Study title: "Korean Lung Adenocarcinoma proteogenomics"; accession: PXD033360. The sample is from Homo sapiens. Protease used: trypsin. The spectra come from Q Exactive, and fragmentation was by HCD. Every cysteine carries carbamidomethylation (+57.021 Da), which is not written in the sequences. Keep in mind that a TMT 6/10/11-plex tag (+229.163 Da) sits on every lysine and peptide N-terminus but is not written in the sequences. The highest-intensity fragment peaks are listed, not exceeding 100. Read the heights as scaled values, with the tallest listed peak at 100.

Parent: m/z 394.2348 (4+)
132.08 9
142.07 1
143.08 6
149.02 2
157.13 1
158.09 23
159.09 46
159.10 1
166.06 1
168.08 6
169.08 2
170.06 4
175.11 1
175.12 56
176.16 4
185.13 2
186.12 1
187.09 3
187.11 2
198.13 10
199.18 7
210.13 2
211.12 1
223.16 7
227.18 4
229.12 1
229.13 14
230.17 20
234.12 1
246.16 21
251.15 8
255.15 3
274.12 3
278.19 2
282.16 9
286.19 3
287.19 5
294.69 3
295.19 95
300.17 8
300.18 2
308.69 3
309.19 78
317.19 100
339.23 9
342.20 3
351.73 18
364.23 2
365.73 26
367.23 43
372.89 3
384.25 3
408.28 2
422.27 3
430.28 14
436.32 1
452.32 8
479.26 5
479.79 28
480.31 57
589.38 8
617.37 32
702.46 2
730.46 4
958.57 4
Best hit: HLHLLDWLAAR [very strong, 99%]
Modified residues: only the fixed ones
Formula: C71[13C]4H117N20[15N]O16
Calculated mass: 1572.9092 Da
Precursor error: +0.6 ppm
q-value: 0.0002
Protein: Acetylgalactosaminyl-O-glycosyl-glycoprotein beta-1,3-N-acetylglucosaminyltransferase (B3GNT6, Q6ZMB0)
Position in protein: 201-211
Protein's organism: Homo sapiens
Observed mass: 1572.910 Da
Order not shown by the fragments: none
What each peak is: y1 = 175.12, y2 = 246.16, y3 = 317.19, y3++ = 159.10, y4 = 430.28, b1 = 367.23, b2 = 480.31, b3 = 617.37, b3++ = 309.19, b4 = 730.46, b4++ = 365.73, b5++ = 422.27, b6 = 958.57, b6++ = 479.79, y1-NH3 = 158.09, y2-NH3 = 229.13, y3-NH3 = 300.17, b3-H2O++ = 300.18, a1 = 339.23, a2 = 452.32, a3 = 589.38, a4 = 702.46, internal AA = 143.08, internal LA-CO = 157.13, internal LA = 185.13, internal LL-CO = 199.18, internal LH-CO = 223.16, internal LL = 227.18, internal LD = 229.12, internal LH = 251.15, internal LLD = 342.20, internal LHL = 364.23, internal HLLD = 479.26, imm(W) = 159.09, cleaved tag = 230.17